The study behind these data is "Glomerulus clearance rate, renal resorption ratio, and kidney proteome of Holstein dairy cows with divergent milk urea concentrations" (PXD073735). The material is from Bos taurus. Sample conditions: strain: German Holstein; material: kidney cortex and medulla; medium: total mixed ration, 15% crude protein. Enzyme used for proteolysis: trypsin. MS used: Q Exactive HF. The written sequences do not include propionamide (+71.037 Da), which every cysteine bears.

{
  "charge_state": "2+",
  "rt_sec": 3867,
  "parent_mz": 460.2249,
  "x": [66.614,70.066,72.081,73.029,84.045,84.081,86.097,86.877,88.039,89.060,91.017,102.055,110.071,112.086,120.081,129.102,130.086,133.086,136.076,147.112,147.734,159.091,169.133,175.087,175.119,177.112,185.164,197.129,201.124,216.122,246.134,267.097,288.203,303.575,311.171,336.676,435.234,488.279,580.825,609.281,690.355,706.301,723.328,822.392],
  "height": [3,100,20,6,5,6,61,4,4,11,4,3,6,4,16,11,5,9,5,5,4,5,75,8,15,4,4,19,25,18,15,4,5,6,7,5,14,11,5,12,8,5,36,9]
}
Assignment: PVNCPYR - very strong
Modified residues: only the fixed ones
Molecular formula: C40H62N12O11S
Mass error: -3.2 ppm
Intensity explained: 53%
Bond coverage: 5 of 6
Source protein: Catalase (CAT, P00432)
Protein positions: 374-380
Taxon: Bos taurus
Precursor neutral mass: 918.435 Da
Specificity: one end was not made by the enzyme
Residues the ladder does not order: P5-Y6
Fragment assignments: y1 +R 175.12 | y3 +PY 435.23 | y4 +C 609.28 | y5 +N 723.33 | y6 +V 822.39 | b2 +PV 197.13 | b3 +N 311.17 | y5-NH3 706.30 | a2 169.13 | imm(P) 70.07 | imm(V) 72.08 | imm(R-NH3) 112.09 | imm(Y) 136.08